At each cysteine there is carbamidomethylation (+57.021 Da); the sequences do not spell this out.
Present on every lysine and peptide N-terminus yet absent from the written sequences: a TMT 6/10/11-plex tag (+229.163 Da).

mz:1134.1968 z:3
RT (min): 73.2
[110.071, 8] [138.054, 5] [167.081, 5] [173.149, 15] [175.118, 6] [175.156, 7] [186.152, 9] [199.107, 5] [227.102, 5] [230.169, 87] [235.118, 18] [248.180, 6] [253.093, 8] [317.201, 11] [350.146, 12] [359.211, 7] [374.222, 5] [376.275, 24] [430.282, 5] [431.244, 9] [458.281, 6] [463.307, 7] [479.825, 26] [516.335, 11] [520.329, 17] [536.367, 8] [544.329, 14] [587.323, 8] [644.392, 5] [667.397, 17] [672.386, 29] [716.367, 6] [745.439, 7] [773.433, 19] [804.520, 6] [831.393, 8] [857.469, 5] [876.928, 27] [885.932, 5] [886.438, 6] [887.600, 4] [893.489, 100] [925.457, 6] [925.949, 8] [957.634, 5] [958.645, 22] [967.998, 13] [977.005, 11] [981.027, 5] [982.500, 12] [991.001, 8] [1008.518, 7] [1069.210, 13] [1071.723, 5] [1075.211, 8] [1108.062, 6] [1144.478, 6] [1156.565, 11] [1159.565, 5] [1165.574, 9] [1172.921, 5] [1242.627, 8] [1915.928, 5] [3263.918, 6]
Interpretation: SGGLQTPECLS(ph)REGS(ph)PIPHDPEFGSK
Reliability: firm
Also possible: none
Molecular formula: C134[13C]8H226N36[15N]2O52P2S
Monoisotopic mass: 3399.5613 Da
Cleavages seen: 14 of 25
Source protein: Forkhead box protein K1 (FOXK1, P85037)
Organism: Homo sapiens
Observed mass: 3399.569 Da
Fragment annotation:
110.071,H immonium
230.169,intact tag
317.201,b1
350.146,internal PHD
374.222,b2
376.275,y1
431.244,b3
463.307,y2
516.335,a4
520.329,y3
544.329,b4
644.392,a5
667.397,y4
672.386,b5
745.439,a6
773.433,b6
893.489,y6
982.500,b8-NH3
1008.518,y7
1159.565,b9
1242.627,y9

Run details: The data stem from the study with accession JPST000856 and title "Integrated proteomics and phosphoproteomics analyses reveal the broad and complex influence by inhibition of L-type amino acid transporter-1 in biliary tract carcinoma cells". Material from Homo sapiens was analysed. Sample details: strain: HuCCT1; material: biliary tract cancer cells; extract: IMAC phosphopeptide enrichment. Digestion of the proteins employed trypsin. These spectra were measured on Q Exactive.